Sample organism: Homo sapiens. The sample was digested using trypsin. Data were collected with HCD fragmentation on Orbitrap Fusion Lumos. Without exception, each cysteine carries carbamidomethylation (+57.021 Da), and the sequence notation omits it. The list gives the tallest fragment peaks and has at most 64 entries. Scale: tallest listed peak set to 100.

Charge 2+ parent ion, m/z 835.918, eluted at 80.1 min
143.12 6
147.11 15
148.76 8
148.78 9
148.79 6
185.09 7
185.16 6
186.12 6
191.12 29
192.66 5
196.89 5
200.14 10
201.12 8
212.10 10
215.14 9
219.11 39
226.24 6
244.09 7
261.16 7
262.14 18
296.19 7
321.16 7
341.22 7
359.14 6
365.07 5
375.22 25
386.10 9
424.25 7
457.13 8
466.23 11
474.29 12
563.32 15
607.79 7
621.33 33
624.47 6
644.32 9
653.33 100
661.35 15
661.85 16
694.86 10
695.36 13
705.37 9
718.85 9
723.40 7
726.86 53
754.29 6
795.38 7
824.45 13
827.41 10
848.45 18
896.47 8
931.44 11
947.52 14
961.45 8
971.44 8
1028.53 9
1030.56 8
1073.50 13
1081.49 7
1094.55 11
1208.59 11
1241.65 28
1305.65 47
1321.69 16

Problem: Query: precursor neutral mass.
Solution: 1669.821 Da, obtained as 2 × (m/z − 1.00728).

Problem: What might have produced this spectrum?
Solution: AFFPNM(ox)VNM(ox)IVLDK
How sure: confident
Alternative assignments: none

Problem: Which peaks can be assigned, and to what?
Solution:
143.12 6 ?
147.11 15 y1
148.76 8 ?
148.78 9 ?
148.79 6 ?
185.09 7 ?
185.16 6 ?
186.12 6 ?
191.12 29 a2
192.66 5 ?
196.89 5 ?
200.14 10 ?
201.12 8 ?
212.10 10 int PN
215.14 9 ?
219.11 39 b2
226.24 6 ?
244.09 7 ?
261.16 7 ?
262.14 18 y2
296.19 7 ?
321.16 7 ?
341.22 7 ?
359.14 6 int PNM(ox)
365.07 5 ?
375.22 25 y3
386.10 9 ?
424.25 7 ?
457.13 8 ?
466.23 11 ?
474.29 12 y4
563.32 15 ?
607.79 7 ?
621.33 33 y11-64^2
624.47 6 ?
644.32 9 y11-18^2
653.33 100 y11^2
661.35 15 ?
661.85 16 ?
694.86 10 y12-64^2
695.36 13 y12-64^2 isotope
705.37 9 ?
718.85 9 ?
723.40 7 ?
726.86 53 y12^2
754.29 6 ?
795.38 7 ?
824.45 13 ?
827.41 10 ?
848.45 18 y7
896.47 8 ?
931.44 11 ?
947.52 14 y8
961.45 8 ?
971.44 8 ?
1028.53 9 ?
1030.56 8 ?
1073.50 13 ?
1081.49 7 ?
1094.55 11 y9
1208.59 11 y10
1241.65 28 y11-64
1305.65 47 y11
1321.69 16 ?

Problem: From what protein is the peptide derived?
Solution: Protein-arginine deiminase type-2 (PADI2, Q9Y2J8), residues 583 to 596.